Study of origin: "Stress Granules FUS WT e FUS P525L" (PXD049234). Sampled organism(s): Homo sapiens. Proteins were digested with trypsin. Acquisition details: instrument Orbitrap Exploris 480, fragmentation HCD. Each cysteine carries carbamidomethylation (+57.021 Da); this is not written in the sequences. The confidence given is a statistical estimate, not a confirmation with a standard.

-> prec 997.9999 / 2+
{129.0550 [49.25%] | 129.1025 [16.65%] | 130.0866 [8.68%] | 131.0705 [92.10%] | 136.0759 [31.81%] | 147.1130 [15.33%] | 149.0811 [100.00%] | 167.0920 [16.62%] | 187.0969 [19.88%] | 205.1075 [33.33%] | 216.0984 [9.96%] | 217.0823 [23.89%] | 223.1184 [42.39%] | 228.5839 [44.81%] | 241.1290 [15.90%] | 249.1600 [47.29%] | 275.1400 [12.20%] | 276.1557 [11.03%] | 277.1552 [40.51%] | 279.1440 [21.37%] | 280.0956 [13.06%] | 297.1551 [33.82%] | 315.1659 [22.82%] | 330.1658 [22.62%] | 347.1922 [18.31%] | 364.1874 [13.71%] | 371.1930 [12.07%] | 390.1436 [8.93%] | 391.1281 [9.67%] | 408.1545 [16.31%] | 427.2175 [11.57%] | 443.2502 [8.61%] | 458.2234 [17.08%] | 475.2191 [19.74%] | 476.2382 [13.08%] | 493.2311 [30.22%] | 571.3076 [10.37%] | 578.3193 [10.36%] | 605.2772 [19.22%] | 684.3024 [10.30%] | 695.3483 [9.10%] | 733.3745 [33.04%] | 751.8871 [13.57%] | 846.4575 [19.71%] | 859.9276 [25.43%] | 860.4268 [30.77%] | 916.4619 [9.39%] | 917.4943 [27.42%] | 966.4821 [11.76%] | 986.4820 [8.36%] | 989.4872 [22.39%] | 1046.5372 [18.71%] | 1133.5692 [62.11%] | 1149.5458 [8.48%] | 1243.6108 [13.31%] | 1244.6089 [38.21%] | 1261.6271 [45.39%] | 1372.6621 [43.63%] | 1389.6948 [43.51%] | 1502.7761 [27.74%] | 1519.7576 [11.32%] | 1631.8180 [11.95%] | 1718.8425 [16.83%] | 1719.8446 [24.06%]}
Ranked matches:
* YLSELQQSEALKEEAEK [0.99]
Modifications: none
Chemical formula: C86H139N21O33
Monoisotopic mass: 1993.9844 Da
Precursor error: +0.4 ppm
Share of listed intensity explained: 60%
Cleavages seen: 16 of 16
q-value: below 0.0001
Organism: Homo sapiens
Residues whose order the peaks leave open: none
Assigned peaks: 147.1130 = y1, 276.1557 = y2, 347.1922 = y3, 476.2382 = y4, 605.2772 = y5, 733.3745 = y6, 846.4575 = y7, 917.4943 = y8, 1046.5372 = y9, 1133.5692 = y10, 1261.6271 = y11, 1389.6948 = y12, 695.3483 = y12^2, 1502.7761 = y13, 751.8871 = y13^2, 1631.8180 = y14, 1718.8425 = y15, 859.9276 = y15^2, 916.4619 = y16^2, 277.1552 = b2, 364.1874 = b3, 493.2311 = b4, 1149.5458 = b10, 1519.7576 = b13, 1719.8446 = b15, 860.4268 = b15^2, 129.1025 = y1-H2O, 130.0866 = y1-NH3, 330.1658 = y3-NH3, 458.2234 = y4-H2O, 1243.6108 = y11-H2O, 1372.6621 = y12-NH3, 475.2191 = b4-H2O, 1244.6089 = b11-H2O, 249.1600 = a2, 989.4872 = precursor-NH3^2, 216.0984 = int(QS), 217.0823 = int(SE), 371.1930 = int(ELQ), 443.2502 = int(LSEL), 136.0759 = Imm-Y